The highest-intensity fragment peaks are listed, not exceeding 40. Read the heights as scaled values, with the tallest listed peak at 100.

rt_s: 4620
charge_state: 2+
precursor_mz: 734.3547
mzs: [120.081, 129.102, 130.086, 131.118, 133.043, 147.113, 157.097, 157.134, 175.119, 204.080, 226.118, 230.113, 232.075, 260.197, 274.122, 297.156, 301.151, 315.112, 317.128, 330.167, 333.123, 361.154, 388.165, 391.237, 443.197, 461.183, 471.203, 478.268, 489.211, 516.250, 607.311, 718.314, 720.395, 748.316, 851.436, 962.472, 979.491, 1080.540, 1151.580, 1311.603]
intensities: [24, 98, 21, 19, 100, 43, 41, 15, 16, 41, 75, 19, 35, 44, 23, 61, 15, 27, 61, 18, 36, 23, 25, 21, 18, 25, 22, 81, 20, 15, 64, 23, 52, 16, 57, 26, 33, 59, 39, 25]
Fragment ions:
147.113: y1 +K
260.197: y2 +I
391.237: y3 +M
478.268: y4 +S
607.311: y5 +E
720.395: y6 +L
851.436: y7 +M
979.491: y8 +Q
1080.540: y9 +T
1151.580: y10 +A
1311.603: y11 +C[+57.0215]
157.097: b1 +[+43.0058]-I
317.128: b2 +C[+57.0215]
388.165: b3 +A
489.211: b4 +T
748.316: b6 +QM
130.086: y1-NH3
962.472: y8-NH3
471.203: b4-H2O
129.102: a1
204.080: int. C[+57.0215]A-CO
230.113: int. TQ
232.075: int. C[+57.0215]A
301.151: int. ATQ
315.112: int. C[+57.0215]AT-H2O
330.167: int. LES
333.123: int. C[+57.0215]AT
361.154: int. TQM
461.183: int. C[+57.0215]ATQ
133.043: Imm-C(cam)
ID: [+43.0058]-IC[+57.0215]ATQMLESMIK 0.99
Mods: carbamylation on the N-terminus and carbamidomethylation on C2 | Formula: C60H106N16O20S3 | Monoisotopic mass: 1466.6931 Da | Cleavages seen: 11 of 11 | Protein match: Pyruvate kinase PKM (PKM, P14618) | Location: 325-336 | Measured neutral mass: 1466.695 Da

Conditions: This sample is of Homo sapiens origin. Conditions of this sample: clinical group: histologically normal; time: adult; material: monocytes; extract: basic reversed-phase peptide fractionation; method: basic reversed-phase fractionation, LTQ Orbitrap Elite; fraction: 04. Fragmented by HCD.